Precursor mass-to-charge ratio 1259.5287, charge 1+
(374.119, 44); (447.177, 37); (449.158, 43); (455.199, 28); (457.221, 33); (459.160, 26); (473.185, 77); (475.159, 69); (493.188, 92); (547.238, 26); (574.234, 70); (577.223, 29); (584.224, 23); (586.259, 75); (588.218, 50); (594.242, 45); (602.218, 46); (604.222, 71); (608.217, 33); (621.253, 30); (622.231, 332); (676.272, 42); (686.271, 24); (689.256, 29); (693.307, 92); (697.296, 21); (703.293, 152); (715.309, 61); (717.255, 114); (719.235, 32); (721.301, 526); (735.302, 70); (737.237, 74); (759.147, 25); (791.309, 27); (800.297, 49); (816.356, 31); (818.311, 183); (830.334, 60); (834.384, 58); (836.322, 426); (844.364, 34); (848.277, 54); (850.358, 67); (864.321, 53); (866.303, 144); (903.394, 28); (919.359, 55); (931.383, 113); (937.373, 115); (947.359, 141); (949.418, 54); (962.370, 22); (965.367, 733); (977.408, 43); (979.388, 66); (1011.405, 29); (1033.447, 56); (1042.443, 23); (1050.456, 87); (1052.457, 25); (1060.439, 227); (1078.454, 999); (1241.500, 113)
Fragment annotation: 374.12 = int DEE | 457.22 = int VDEL | 473.19 = int DEEV | 475.16 = int TDEE | 493.19 = b4 | 594.24 = a5 | 604.22 = b5-H2O | 622.23 = b5 | 693.31 = a6 | 703.29 = b6-H2O | 721.30 = b6 | 818.31 = b7-H2O | 836.32 = b7 | 937.37 = a8 | 947.36 = b8-H2O | 965.37 = b8 | 1011.41 = y8 | 1050.46 = a9 | 1060.44 = b9-H2O | 1078.45 = b9 | 1241.50 = prec-H2O
Interpretation: FTDEEVDELY (confidence 99%)
Monoisotopic mass: 1258.5241 Da; Precursor mass error: -2.1 ppm; Intensity explained: 69%; Cleavages seen: 7 of 9; Residues the ladder does not order: F1-T2, D3-E4

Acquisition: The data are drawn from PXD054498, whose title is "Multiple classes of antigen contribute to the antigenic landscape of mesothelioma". The analysed material came from Homo sapiens. Sample conditions: material: pleural effusion cells; clinical group: epithelioid malignant pleural mesothelioma; extract: HLA class I peptides (W6/32 immunoprecipitation). Protease: none. MS/MS acquired on Bruker Daltonics timsTOF series.